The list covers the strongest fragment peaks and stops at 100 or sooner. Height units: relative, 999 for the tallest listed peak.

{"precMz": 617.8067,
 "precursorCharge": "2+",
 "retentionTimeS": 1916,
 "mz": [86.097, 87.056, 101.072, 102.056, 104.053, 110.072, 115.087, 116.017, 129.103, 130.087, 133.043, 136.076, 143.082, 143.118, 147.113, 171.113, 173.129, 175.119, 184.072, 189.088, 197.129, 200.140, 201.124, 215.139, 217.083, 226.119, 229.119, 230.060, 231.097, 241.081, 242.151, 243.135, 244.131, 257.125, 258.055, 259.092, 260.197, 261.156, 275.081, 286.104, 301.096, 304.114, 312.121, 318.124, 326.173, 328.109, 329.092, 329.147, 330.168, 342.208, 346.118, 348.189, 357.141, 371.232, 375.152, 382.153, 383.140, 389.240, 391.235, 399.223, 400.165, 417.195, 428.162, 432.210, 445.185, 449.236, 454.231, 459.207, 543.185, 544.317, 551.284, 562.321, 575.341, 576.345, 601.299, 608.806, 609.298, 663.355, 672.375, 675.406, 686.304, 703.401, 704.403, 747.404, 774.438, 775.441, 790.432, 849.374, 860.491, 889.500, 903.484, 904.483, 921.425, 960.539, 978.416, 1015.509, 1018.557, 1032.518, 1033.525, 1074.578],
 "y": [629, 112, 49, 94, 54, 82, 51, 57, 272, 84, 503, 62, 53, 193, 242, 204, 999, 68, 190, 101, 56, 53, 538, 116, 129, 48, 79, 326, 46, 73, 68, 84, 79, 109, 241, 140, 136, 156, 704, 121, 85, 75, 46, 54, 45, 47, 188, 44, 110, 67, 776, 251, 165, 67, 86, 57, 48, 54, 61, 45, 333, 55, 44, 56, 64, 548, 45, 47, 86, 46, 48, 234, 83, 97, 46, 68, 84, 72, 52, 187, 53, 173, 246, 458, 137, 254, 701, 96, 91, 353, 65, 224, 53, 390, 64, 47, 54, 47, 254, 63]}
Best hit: C(cam)NAVDLITSNK (prob. 0.99)
Modified residues: carbamidomethylation on C1
Explained intensity: 51%
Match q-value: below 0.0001
Source protein: L-aspartate oxidase (nadB, A0A6L9JUH5)
Residues: 161-171
Taxon: Photorhabdus laumondii
Neutral mass: 1233.599 Da
Order not fixed by the main ion series: none
Interpreted peaks: {"y1": 147.113, "y2": 261.156, "y3": 348.189, "y4": 449.236, "y5": 562.321, "y6": 675.406, "y7": 790.432, "y8": 889.500, "y9": 960.539, "y10": 1074.578, "b2": 275.081, "b3": 346.118, "b4": 445.185, "y1-H2O": 129.103, "y1-NH3": 130.087, "y2-NH3": 244.131, "y4-NH3": 432.210, "b2-NH3": 258.055, "b3-H2O": 328.109, "b3-NH3": 329.092, "b4-NH3": 428.162, "b5-NH3": 543.185, "a1": 133.043, "a3": 318.124, "a4": 417.195, "p-H2O++": 608.806, "p-NH3++": 609.298, "AV-CO internal": 143.118, "AV internal": 171.113, "TS internal": 189.088, "IT-H2O internal": 197.129, "IT internal": 215.139, "DL internal": 229.119, "DLI internal": 342.208, "AVDL internal": 399.223, "immonium L/I": 86.097, "immonium N": 87.056}
Another precursor seems to contribute: SLEEAGASVEIK [z=2] - b2 201.124, y2 260.197, b3 330.168, y3 389.240, b4 459.207, y5 575.341, y7 703.401, y8 774.438, y9 903.484, y10 1032.518

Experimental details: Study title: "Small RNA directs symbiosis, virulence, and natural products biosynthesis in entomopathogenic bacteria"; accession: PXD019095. The sample analysed here came from Photorhabdus laumondii. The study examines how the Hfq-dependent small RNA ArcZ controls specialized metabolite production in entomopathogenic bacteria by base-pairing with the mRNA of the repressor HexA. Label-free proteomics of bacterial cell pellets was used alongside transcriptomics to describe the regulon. The digesting enzyme was trypsin. Acquisition instrument: Q Exactive.